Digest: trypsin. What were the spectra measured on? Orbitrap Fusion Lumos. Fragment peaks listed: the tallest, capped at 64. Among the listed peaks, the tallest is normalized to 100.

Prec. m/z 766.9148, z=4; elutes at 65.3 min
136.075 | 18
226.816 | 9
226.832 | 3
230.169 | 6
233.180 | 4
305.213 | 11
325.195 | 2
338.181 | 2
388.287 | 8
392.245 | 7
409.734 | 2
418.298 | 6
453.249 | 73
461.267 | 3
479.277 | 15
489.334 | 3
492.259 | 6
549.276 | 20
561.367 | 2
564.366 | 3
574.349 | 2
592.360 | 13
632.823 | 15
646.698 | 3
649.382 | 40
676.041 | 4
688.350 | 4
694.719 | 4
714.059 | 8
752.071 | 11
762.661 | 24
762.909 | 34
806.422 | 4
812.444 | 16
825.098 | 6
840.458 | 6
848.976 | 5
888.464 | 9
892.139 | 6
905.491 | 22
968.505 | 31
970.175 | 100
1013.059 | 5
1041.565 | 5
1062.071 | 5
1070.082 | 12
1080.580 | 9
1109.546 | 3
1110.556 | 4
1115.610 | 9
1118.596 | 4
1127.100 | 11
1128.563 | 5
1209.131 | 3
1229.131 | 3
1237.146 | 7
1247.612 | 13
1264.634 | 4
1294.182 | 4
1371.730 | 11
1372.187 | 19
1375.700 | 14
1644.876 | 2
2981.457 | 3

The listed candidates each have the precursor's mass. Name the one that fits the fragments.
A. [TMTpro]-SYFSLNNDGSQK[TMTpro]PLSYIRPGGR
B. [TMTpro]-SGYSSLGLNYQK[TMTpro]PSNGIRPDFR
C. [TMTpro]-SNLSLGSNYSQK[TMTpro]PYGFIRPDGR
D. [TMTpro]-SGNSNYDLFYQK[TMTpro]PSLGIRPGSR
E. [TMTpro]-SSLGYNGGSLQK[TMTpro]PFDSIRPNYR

Choice E ([TMTpro]-SSLGYNGGSLQK[TMTpro]PFDSIRPNYR).

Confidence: 99%
Assignments: 453.249: y(7)++; 649.382: b(4); 762.909: p-NH3++++ 13C; 762.661: p-NH3++++; 905.491: y(7); 549.276: y(4); 136.075: immonium Y; 812.444: b(5); 632.823: y(10)++; 479.277: b(2); 1247.612: y(10)-NH3; 592.360: b(3); 1070.082: y(16)++; 1127.100: y(17)++; 305.213: intact tag; 888.464: y(7)-NH3; 1080.580: b(15)++; 392.245: b(1); 1237.146: y(19)++; 840.458: y(11)-NH3++; 825.098: y(19)+++; 1013.059: y(14)++; 1041.565: y(15)++; 848.976: y(11)++; 1118.596: y(17)-NH3++; 1264.634: y(10); 688.350: y(5)-NH3; 1110.556: b(9)-H2O 13C; 694.719: y(15)+++; 564.366: a(3); 1109.546: b(9)-H2O; 461.267: b(2)-H2O; 646.698: y(13)+++; 561.367: internal QK[TMTpro]; 409.734: y(6)++; 338.181: y(2); 574.349: b(3)-H2O